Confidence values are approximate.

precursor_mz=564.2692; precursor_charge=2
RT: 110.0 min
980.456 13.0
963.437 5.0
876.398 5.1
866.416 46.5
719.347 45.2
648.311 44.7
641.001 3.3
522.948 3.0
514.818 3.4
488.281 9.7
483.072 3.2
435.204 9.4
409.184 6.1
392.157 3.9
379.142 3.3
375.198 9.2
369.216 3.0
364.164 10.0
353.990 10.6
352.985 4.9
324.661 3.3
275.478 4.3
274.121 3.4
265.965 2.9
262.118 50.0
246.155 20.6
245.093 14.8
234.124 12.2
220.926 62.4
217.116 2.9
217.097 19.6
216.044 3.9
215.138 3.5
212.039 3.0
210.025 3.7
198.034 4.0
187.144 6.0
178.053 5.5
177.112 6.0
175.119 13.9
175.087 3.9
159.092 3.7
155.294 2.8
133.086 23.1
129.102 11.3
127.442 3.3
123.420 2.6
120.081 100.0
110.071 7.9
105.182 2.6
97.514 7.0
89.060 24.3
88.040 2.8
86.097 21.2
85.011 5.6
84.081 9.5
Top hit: FNFAC[+57.0215]LEAR - 99%
Chemical formula: C50H74N14O14S
Monoisotopic mass: 1126.5230 Da
Precursor error: +0.8 ppm
Intensity explained: 59%
From protein: Malonyl-CoA-acyl carrier protein transacylase, mitochondrial (MCAT, Q8IVS2)
Measured neutral mass: 1126.524 Da
What each peak is: immonium L/I 86.097; immonium F 120.081; y1 175.119; a2 234.124; b2-NH3 245.093; y2 246.155; b2 262.118; internal C[+57.0215]L 274.121; y5 2+ 324.661; y3 375.198; internal FAC[+57.0215] 379.142; b3-NH3 392.157; b3 409.184; y4 488.281; y5 648.311; y6 719.347; y7 866.416; y8-NH3 963.437; y8 980.456

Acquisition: Organisms in this study: Homo sapiens and Mus musculus. Protein digestion was performed with trypsin. Mass spectrometer: Q Exactive.